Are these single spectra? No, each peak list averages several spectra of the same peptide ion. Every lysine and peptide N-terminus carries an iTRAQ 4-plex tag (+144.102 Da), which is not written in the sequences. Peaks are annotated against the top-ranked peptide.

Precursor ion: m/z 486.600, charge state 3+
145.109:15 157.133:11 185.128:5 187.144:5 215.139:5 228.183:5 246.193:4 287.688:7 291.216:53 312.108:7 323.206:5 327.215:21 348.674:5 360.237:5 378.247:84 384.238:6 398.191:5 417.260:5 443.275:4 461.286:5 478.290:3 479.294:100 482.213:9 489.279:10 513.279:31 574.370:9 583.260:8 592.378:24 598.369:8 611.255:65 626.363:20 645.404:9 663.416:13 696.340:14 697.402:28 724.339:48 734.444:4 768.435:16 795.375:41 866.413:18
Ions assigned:
mz,ion
291.216,y(1)
378.247,y(2)
479.294,y(3)
592.378,y(4)
663.416,y(5)
312.108,b(1)
482.213,b(3)
611.255,b(4)
724.339,b(5)
795.375,b(6)
866.413,b(7)
360.237,y(2)-H2O
461.286,y(3)-H2O
574.370,y(4)-H2O
287.688,y(4)-H2O++
645.404,y(5)-H2O
323.206,y(5)-H2O++
327.215,b(2)-H3PO4
384.238,b(3)-H3PO4
513.279,b(4)-H3PO4
626.363,b(5)-H3PO4
697.402,b(6)-H3PO4
768.435,b(7)-H3PO4
583.260,a(4)
696.340,a(5)
157.133,internal IA-CO
185.128,internal IA
187.144,internal LT-CO
215.139,internal LT
145.109,intact tag
Peptide call: S[+79.9663]LGEIAALTSK
Match confidence: 0.99
Mods: phosphorylation on S1
Molecular formula: C55[13C]6H109N14[15N]2O22P
Taxon: Mus musculus

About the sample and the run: Species of origin: Mus musculus. Fragmentation type: HCD.